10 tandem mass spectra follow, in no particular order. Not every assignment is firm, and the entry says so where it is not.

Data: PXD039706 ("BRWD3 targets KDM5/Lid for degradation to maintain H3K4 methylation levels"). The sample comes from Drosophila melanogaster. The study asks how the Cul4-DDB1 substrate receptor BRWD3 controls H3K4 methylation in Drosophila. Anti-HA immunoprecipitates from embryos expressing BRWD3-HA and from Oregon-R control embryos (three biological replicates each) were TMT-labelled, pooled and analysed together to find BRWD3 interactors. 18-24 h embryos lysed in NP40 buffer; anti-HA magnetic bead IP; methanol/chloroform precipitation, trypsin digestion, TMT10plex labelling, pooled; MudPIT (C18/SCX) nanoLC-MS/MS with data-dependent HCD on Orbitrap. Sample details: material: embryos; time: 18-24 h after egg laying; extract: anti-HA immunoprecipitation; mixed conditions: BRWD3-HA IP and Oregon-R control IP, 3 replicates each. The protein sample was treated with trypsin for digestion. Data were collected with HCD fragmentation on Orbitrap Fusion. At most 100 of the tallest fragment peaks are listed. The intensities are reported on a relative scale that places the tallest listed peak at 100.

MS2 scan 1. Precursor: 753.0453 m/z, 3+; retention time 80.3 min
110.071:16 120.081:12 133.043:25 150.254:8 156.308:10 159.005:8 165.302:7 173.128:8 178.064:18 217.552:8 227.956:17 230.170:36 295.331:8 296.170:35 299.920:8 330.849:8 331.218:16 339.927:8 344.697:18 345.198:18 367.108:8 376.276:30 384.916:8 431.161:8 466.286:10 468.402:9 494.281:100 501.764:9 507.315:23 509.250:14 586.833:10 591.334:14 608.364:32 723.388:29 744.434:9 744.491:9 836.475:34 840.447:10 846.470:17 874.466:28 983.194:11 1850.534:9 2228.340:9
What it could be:
1) [TMT6plex]-TYPPWQC[Carbamidomethyl]C[Carbamidomethyl]VLDTMK[TMT6plex] (0.99)
Mods: a TMT 6/10/11-plex tag on the N-terminus, carbamidomethylation on C7, carbamidomethylation on C8 and a TMT 6/10/11-plex tag on K14 | Explained intensity: 61% | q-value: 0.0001 | Order taken from the database: P4-W5, Q6-V9
What each peak is: 376.28 -> y1; 507.32 -> y2; 608.36 -> y3; 723.39 -> y4; 836.48 -> y5; 331.22 -> b1; 494.28 -> b2; 591.33 -> b3; 874.47 -> b5; 296.17 -> y3-17^2+; 466.29 -> a2; 846.47 -> a5; 509.25 -> int PPWQ; 133.04 -> imm C(cam); 230.17 -> whole tag

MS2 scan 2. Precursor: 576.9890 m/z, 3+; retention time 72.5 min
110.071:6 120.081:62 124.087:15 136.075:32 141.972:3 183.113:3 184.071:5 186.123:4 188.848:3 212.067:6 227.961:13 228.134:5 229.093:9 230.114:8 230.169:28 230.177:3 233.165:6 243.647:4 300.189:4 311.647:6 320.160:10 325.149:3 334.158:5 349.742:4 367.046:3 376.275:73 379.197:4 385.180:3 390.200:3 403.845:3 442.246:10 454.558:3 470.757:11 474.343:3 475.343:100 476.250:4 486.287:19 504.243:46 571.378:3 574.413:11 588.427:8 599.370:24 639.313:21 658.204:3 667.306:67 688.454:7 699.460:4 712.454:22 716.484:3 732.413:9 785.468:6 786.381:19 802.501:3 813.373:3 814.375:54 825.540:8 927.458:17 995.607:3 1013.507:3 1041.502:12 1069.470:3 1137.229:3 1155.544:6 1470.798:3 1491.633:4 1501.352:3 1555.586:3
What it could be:
1) [TMT6plex]-C[Carbamidomethyl]NYFLNNVVK[TMT6plex] (0.99)
Mods: a TMT 6/10/11-plex tag on the N-terminus, carbamidomethylation on C1 and a TMT 6/10/11-plex tag on K10 | Explained intensity: 68% | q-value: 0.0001 | Order taken from the database: none
What each peak is: 376.28 -> y1; 475.34 -> y2; 574.41 -> y3; 688.45 -> y4; 802.50 -> y5; 390.20 -> b1; 504.24 -> b2; 667.31 -> b3; 814.38 -> b4; 927.46 -> b5; 1041.50 -> b6; 1155.54 -> b7; 785.47 -> y5-17; 476.25 -> a2; 639.31 -> a3; 786.38 -> a4; 1013.51 -> a6; 228.13 -> int LN; 229.09 -> int NN; 120.08 -> imm F; 136.08 -> imm Y; 230.17 -> whole tag

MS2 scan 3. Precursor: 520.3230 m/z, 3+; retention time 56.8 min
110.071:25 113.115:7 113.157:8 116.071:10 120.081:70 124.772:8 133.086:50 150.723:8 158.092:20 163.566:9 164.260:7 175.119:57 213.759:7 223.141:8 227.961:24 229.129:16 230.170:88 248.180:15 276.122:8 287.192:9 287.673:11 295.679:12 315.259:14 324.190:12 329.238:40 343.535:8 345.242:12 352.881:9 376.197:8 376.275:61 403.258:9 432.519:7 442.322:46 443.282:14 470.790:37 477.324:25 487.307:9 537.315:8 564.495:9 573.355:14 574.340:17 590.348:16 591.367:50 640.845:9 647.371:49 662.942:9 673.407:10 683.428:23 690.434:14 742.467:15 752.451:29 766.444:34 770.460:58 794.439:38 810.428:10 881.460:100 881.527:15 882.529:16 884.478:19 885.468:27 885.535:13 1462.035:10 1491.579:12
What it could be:
1) [TMT6plex]-VLPSGSVVNTK[TMT6plex] (0.99)
Mods: a TMT 6/10/11-plex tag on the N-terminus and a TMT 6/10/11-plex tag on K11 | Explained intensity: 35% | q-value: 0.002 | Order taken from the database: P3-G5
What each peak is: 376.28 -> y1; 477.32 -> y2; 591.37 -> y3; 690.43 -> y4; 329.24 -> b1; 442.32 -> b2; 683.43 -> b5; 770.46 -> b6; 573.36 -> y3-18; 574.34 -> y3-17; 287.67 -> y3-17^2+; 673.41 -> y4-17; 752.45 -> b6-18; 742.47 -> a6; 230.17 -> whole tag

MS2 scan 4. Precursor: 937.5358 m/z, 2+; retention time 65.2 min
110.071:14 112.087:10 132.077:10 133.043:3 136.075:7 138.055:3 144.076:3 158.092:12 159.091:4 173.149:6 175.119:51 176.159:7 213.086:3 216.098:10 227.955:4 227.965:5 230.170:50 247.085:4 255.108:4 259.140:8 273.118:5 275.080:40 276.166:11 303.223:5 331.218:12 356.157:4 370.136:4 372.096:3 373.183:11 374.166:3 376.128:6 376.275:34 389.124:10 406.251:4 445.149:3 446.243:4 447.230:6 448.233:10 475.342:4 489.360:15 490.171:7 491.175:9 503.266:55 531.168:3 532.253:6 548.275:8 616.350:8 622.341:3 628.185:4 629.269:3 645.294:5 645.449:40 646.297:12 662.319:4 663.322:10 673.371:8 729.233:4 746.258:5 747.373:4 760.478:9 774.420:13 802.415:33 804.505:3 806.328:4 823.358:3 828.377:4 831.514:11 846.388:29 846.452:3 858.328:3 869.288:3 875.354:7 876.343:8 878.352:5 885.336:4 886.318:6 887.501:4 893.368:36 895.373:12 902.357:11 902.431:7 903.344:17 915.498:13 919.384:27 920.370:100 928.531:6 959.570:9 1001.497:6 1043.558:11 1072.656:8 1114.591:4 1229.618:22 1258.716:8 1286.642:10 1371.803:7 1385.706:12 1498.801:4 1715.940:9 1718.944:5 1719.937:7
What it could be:
1) [TMT6plex]-TGDIGEIQADGVLK[TMT6plex] (0.99)
Mods: a TMT 6/10/11-plex tag on the N-terminus and a TMT 6/10/11-plex tag on K14 | Explained intensity: 37% | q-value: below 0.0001 | Order taken from the database: G2-D3
What each peak is: 376.28 -> y1; 489.36 -> y2; 645.45 -> y4; 760.48 -> y5; 831.51 -> y6; 959.57 -> y7; 1072.66 -> y8; 1258.72 -> y10; 1371.80 -> y11; 331.22 -> b1; 503.27 -> b3; 616.35 -> b4; 673.37 -> b5; 802.42 -> b6; 915.50 -> b7; 1043.56 -> b8; 1114.59 -> b9; 1229.62 -> b10; 1286.64 -> b11; 1385.71 -> b12; 1498.80 -> b13; 303.22 -> a1; 774.42 -> a6; 887.50 -> a7; 928.53 -> precursor-18^2+; 230.17 -> whole tag

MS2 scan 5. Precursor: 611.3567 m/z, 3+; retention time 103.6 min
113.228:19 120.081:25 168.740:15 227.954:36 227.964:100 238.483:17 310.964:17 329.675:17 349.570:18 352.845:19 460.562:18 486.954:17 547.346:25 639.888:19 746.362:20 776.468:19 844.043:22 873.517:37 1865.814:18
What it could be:
1) [TMT6plex]-LGFPESVPLLEFVR (0.60)
What each peak is: 776.47 -> y6; 873.52 -> y7; 547.35 -> b3; 120.08 -> imm F

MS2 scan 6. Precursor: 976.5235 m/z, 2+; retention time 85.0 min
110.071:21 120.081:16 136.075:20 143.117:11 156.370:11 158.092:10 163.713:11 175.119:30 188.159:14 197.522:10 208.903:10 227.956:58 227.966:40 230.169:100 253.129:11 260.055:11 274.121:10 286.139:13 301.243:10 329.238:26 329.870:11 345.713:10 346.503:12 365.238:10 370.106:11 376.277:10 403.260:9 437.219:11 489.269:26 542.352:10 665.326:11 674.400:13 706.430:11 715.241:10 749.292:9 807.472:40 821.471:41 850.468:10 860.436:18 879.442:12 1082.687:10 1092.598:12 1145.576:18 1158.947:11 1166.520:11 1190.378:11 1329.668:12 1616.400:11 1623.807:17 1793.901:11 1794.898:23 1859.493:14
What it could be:
1) [TMT6plex]-VC[Carbamidomethyl]IEELGDTTIVAFR (0.90)
Mods: a TMT 6/10/11-plex tag on the N-terminus and carbamidomethylation on C2 | Explained intensity: 40% | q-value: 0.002 | Order taken from the database: I3-E5, L6-D8, T10-F14
What each peak is: 175.12 -> y1; 706.43 -> y6; 807.47 -> y7; 1092.60 -> y10; 1623.81 -> y14; 329.24 -> b1; 489.27 -> b2; 860.44 -> b5; 1145.58 -> b8; 158.09 -> y1-17; 1329.67 -> b10-18; 301.24 -> a1; 286.14 -> int LGD; 120.08 -> imm F; 230.17 -> whole tag

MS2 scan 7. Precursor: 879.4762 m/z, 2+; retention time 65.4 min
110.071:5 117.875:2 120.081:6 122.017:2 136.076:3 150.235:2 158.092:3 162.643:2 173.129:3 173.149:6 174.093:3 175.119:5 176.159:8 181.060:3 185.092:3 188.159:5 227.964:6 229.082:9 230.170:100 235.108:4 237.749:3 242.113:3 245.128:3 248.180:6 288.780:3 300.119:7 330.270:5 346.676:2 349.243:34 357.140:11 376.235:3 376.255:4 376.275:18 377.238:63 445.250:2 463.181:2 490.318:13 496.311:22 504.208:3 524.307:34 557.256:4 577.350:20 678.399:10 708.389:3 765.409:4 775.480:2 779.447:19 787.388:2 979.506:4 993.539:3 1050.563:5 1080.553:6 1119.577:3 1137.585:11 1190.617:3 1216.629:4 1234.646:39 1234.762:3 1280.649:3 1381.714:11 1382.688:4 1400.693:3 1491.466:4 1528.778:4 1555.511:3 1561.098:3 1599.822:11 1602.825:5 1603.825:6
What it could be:
1) [TMT6plex]-FFPSGDVTTSNK[TMT6plex] (0.99)
Mods: a TMT 6/10/11-plex tag on the N-terminus and a TMT 6/10/11-plex tag on K12 | Explained intensity: 73% | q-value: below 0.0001 | Order taken from the database: D6-V7
What each peak is: 376.28 -> y1; 490.32 -> y2; 577.35 -> y3; 678.40 -> y4; 779.45 -> y5; 993.54 -> y7; 1050.56 -> y8; 1137.59 -> y9; 1234.65 -> y10; 1381.71 -> y11; 377.24 -> b1; 524.31 -> b2; 708.39 -> b4; 765.41 -> b5; 979.51 -> b7; 1080.55 -> b8; 1382.69 -> b11; 1119.58 -> y9-18; 1216.63 -> y10-18; 349.24 -> a1; 496.31 -> a2; 185.09 -> int PS; 242.11 -> int PSG; 245.13 -> int FP; 357.14 -> int PSGD; 557.26 -> int PSGDVT; 120.08 -> imm F; 230.17 -> whole tag

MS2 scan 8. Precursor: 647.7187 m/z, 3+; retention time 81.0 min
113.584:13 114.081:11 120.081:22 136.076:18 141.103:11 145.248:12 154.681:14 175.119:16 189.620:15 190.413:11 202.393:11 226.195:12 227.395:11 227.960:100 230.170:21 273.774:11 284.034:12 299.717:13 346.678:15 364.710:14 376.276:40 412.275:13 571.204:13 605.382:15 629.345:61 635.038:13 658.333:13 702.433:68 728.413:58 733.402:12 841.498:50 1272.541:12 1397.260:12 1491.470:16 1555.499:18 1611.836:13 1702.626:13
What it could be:
1) [TMT6plex]-GDINVLLLGDPGTAK[TMT6plex] (0.90)
Mods: a TMT 6/10/11-plex tag on the N-terminus and a TMT 6/10/11-plex tag on K15 | Explained intensity: 39% | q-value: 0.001 | Order taken from the database: G1-N4, L7-D10, G12-A14
What each peak is: 376.28 -> y1; 605.38 -> y4; 702.43 -> y5; 629.35 -> b4; 728.41 -> b5; 841.50 -> b6; 230.17 -> whole tag

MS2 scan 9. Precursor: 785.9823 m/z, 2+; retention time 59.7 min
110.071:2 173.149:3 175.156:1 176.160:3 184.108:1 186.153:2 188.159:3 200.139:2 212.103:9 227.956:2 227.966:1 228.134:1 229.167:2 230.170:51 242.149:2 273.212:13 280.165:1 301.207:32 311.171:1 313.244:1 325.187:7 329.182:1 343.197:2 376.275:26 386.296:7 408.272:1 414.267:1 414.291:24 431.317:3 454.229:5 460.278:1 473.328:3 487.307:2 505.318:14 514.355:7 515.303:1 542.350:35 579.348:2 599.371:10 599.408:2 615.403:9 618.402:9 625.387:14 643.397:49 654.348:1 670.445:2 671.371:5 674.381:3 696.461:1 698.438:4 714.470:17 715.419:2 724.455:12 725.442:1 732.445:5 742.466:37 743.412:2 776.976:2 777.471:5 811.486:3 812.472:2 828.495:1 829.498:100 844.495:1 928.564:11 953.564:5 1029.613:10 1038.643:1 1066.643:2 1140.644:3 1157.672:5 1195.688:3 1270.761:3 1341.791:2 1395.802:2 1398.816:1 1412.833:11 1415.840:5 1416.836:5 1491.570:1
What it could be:
1) [TMT6plex]-ALQTVPNIEK[TMT6plex] (0.99)
Mods: a TMT 6/10/11-plex tag on the N-terminus and a TMT 6/10/11-plex tag on K10 | Explained intensity: 85% | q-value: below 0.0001 | Order taken from the database: none
What each peak is: 376.28 -> y1; 505.32 -> y2; 618.40 -> y3; 732.45 -> y4; 829.50 -> y5; 928.56 -> y6; 1029.61 -> y7; 1157.67 -> y8; 1270.76 -> y9; 301.21 -> b1; 414.29 -> b2; 542.35 -> b3; 643.40 -> b4; 742.47 -> b5; 953.56 -> b7; 1066.64 -> b8; 1195.69 -> b9; 487.31 -> y2-18; 715.42 -> y4-17; 811.49 -> y5-18; 812.47 -> y5-17; 1140.64 -> y8-17; 625.39 -> b4-18; 724.46 -> b5-18; 725.44 -> b5-17; 273.21 -> a1; 386.30 -> a2; 514.36 -> a3; 615.40 -> a4; 714.47 -> a5; 776.98 -> precursor-18^2+; 777.47 -> precursor-17^2+; 184.11 -> int PN-28; 200.14 -> int NI-28; 212.10 -> int PN; 228.13 -> int NI; 242.15 -> int LQ; 311.17 -> int VPN; 325.19 -> int PNI; 329.18 -> int QTV; 343.20 -> int LQT; 454.23 -> int PNIE; 230.17 -> whole tag

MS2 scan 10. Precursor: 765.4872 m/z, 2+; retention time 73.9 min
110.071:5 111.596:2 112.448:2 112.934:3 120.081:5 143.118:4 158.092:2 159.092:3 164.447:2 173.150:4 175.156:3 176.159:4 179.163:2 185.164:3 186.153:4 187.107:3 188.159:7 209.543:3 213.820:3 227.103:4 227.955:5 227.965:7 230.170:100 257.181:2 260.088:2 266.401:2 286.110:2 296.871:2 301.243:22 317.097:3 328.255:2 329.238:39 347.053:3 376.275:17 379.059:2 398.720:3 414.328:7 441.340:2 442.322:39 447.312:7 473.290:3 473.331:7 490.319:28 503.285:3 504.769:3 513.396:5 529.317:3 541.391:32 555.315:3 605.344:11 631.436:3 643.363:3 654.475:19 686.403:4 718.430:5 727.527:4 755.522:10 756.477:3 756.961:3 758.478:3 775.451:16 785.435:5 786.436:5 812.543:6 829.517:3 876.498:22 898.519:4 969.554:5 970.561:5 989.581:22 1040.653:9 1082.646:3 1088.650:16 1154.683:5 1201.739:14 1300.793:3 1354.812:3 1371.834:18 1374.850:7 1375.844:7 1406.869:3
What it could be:
1) [TMT6plex]-VIVLTGLDNK[TMT6plex] (0.99)
Mods: a TMT 6/10/11-plex tag on the N-terminus and a TMT 6/10/11-plex tag on K10 | Explained intensity: 67% | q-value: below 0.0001 | Order taken from the database: none
What each peak is: 376.28 -> y1; 490.32 -> y2; 605.34 -> y3; 718.43 -> y4; 775.45 -> y5; 876.50 -> y6; 989.58 -> y7; 1088.65 -> y8; 1201.74 -> y9; 329.24 -> b1; 442.32 -> b2; 541.39 -> b3; 654.48 -> b4; 755.52 -> b5; 812.54 -> b6; 1040.65 -> b8; 473.29 -> y2-17; 301.24 -> a1; 414.33 -> a2; 513.40 -> a3; 727.53 -> a5; 756.48 -> precursor-18^2+; 230.17 -> whole tag